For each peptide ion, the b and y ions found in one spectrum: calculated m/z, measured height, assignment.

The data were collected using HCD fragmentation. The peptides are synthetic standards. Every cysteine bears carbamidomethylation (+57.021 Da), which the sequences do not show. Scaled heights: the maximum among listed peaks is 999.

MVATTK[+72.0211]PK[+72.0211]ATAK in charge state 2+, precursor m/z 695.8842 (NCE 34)
147.11	79	y1
218.15	34	y2
231.12	375	b2
302.15	107	b3
319.20	39	y3
344.21	15	y6 2+
390.23	78	y4
403.20	23	b4
444.26	53	y7 2+
504.25	11	b5
590.35	37	y5
687.40	999	y6
704.36	13	b6
887.52	194	y7
988.57	189	y8
1089.61	217	y9
1160.65	363	y10
1259.72	22	y11

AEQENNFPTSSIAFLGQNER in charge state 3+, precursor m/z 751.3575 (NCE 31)
175.12	500	y1
304.16	100	y2
329.15	62	b3
358.69	36	y6 2+
418.20	144	y3
458.19	82	b4
524.28	4	y9 2+
546.26	145	y4
603.28	999	y5
686.27	94	b6
710.36	88	y13 2+
716.37	359	y6
833.34	339	b7
863.44	385	y7
930.40	20	b8
934.47	639	y8
1026.49	25	y18 2+
1047.56	34	y9
1118.47	8	b10
1134.59	38	y10
1205.51	38	b11
1221.62	19	y11
1322.67	41	y12
1389.63	7	b13
1419.72	38	y13

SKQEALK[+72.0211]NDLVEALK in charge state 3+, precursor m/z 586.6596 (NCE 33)
147.11	438	y1
216.13	287	b2
260.20	326	y2
272.64	28	b5 2+
331.23	352	y3
344.19	160	b3
429.24	100	b7 2+
460.28	541	y4
473.24	241	b4
543.77	58	b9 2+
544.27	425	b5
551.31	127	y9 2+
559.34	768	y5
600.32	77	b10 2+
657.36	709	b6
672.43	519	y6
787.46	544	y7
857.47	170	b7
901.50	999	y8
971.52	31	b8
1086.54	176	b9
1101.61	255	y9

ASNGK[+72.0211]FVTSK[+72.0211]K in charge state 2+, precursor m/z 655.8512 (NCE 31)
147.11	246	y1
159.08	232	b2
273.12	32	b3
330.14	165	b4
339.17	1	b6 2+
347.23	229	y2
434.26	420	y3
439.22	2	b8 2+
491.28	75	y7 2+
519.80	32	y8 2+
530.26	81	b5
535.31	799	y4
576.82	37	y9 2+
582.80	21	b10 2+
620.33	19	y10 2+
634.38	553	y5
677.33	24	b6
776.39	11	b7
781.45	999	y6
877.44	14	b8
964.47	10	b9
981.56	139	y7
1038.58	309	y8
1152.63	88	y9
1164.59	9	b10
1239.66	11	y10

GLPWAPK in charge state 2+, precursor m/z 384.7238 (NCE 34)
147.11	526	y1
171.11	122	b2
244.17	999	y2
299.67	280	y5 2+
315.20	448	y3
501.28	263	y4
598.33	193	y5

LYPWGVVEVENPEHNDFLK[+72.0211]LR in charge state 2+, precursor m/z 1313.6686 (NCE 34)
175.12	196	y1
277.15	196	b2
288.20	101	y2
374.21	37	b3
488.32	111	y3
601.40	79	y4
617.31	57	b5
670.85	31	y10 2+
716.38	62	b6
748.47	725	y5
815.45	32	b7
841.93	35	y13 2+
863.50	98	y6
955.98	54	y15 2+
977.54	278	y7
1034.03	41	y17 2+
1114.60	481	y8
1175.59	136	y19 2+
1243.64	81	y9
1340.70	999	y10
1454.74	408	y11
1583.78	386	y12
1682.85	205	y13
1811.89	251	y14
1910.96	212	y15

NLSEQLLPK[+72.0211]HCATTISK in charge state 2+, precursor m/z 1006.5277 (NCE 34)
147.11	232	y1
228.13	999	b2
234.14	662	y2
315.17	251	b3
347.23	247	y3
444.21	274	b4
448.28	160	y4
549.32	165	y5
572.27	516	b5
620.36	267	y6
685.35	880	b6
798.44	228	b7

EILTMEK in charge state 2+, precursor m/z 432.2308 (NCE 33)
147.11	566	y1
243.13	96	b2
276.16	456	y2
311.17	20	y5 2+
407.20	582	y3
508.24	999	y4
588.31	14	b5
621.33	652	y5
734.41	28	y6

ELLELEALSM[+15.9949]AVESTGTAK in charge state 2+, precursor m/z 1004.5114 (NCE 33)
147.11	517	y1
218.15	125	y2
243.13	999	b2
356.22	336	b3
376.22	199	y4
477.27	146	y5
485.26	259	b4
564.30	333	y6
693.34	190	y7
863.45	137	y9
1097.51	229	y11

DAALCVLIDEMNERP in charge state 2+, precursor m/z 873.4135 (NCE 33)
116.07	15	y1
187.07	424	b2
258.11	856	b3
272.17	124	y2
371.19	207	b4
401.21	30	y3
515.26	131	y4
531.22	102	b5
630.29	129	b6
646.30	153	y5
743.38	45	b7
775.34	399	y6
890.37	694	y7
1003.45	638	y8
1100.53	42	b10
1116.54	999	y9
1215.60	503	y10
1375.63	605	y11
1488.72	78	y12

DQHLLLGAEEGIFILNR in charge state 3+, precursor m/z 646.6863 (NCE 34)
175.12	229	y1
244.09	25	b2
289.16	112	y2
331.70	23	y5 2+
381.15	185	b3
388.24	17	y6 2+
389.22	24	b7 2+
402.25	399	y3
494.24	258	b4
515.33	378	y4
582.29	30	b11 2+
607.32	317	b5
662.40	999	y5
720.40	198	b6
775.48	131	y6
777.43	136	b7
832.50	318	y7
848.46	171	b8
961.55	155	y8
977.51	129	b9
1090.59	26	y9
1106.55	42	b10
1163.57	225	b11
1276.65	52	b12

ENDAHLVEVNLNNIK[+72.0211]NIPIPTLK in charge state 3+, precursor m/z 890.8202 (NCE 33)
147.11	81	y1
244.09	21	b2
260.20	85	y2
359.12	16	b3
361.24	47	y3
458.30	999	y4
504.24	17	b9 2+
561.26	46	b10 2+
567.22	117	b5
571.38	37	y5
617.81	57	b11 2+
668.43	600	y6
680.30	189	b6
731.85	79	b13 2+
779.37	228	b7
781.52	87	y7
788.39	27	b14 2+
895.56	208	y8
908.41	226	b8
945.47	35	b16 2+
1007.48	191	b9
1095.68	366	y9
1121.52	238	b10
1208.76	81	y10
1234.61	122	b11
1322.80	56	y11
1348.65	68	b12
1436.85	28	y12
1462.69	91	b13
1575.78	89	b14

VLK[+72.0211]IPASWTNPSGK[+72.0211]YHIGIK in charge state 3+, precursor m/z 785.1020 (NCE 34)
147.11	96	y1
213.16	114	b2
260.20	31	y2
317.22	151	y3
413.28	999	b3
430.30	77	y4
494.28	11	y8 2+
526.36	86	b4
537.80	12	y9 2+
567.36	100	y5
586.33	132	y10 2+
643.35	33	y11 2+
730.42	81	y6
786.91	16	y13 2+
830.43	34	y14 2+
865.95	13	y15 2+
914.47	246	y16 2+
930.54	24	y7
962.50	15	b16 2+
971.02	53	y17 2+
987.56	103	y8
1074.59	93	y9
1171.65	671	y10
1285.69	157	y11
1386.74	175	y12
1572.82	42	y13
1659.85	27	y14
1730.89	13	y15
1827.94	28	y16

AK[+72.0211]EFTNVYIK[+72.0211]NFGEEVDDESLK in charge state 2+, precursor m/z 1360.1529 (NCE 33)
147.11	202	y1
260.20	224	y2
272.16	999	b2
347.23	338	y3
401.20	972	b3
476.27	266	y4
591.30	334	y5
649.32	245	b5
706.33	467	y6
805.39	334	y7
862.43	365	b7
934.44	327	y8
1063.48	250	y9
1120.50	818	y10
1267.57	609	y11
1287.10	221	b21 2+
1381.61	769	y12
1581.73	662	y13
1857.88	289	y15